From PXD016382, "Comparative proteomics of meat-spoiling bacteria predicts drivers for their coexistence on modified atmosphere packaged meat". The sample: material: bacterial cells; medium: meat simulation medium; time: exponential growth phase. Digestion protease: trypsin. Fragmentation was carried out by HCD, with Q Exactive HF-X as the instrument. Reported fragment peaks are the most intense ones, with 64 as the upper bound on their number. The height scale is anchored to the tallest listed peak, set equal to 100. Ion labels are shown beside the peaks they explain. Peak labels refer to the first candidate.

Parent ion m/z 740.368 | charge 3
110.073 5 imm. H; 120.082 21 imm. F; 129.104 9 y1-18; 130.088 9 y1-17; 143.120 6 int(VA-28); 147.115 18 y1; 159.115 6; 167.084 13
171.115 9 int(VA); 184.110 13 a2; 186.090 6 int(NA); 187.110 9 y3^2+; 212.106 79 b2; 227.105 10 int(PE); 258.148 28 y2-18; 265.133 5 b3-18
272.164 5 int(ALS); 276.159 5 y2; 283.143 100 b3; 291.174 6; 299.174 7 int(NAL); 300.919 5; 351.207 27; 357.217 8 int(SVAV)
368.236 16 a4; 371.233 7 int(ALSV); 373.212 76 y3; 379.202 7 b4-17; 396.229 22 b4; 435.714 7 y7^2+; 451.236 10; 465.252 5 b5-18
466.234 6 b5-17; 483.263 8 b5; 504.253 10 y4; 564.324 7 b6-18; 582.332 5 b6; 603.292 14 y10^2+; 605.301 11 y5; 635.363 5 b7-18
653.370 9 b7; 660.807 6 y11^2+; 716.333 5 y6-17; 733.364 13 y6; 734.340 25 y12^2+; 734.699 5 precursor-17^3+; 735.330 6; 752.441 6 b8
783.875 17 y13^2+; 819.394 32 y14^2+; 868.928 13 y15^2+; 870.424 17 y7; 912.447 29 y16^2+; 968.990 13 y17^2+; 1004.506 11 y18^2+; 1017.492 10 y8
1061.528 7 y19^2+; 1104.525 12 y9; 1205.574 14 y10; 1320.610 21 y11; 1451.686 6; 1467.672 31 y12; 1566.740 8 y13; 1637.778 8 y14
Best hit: PNALSVAVFDTSFHQTMPEK
Posterior probability: 90%
Mods: none; Matched intensity: 92%; Bonds covered: 19 of 19; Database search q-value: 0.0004; Observed mass: 2218.082 Da; Residues the ladder does not order: none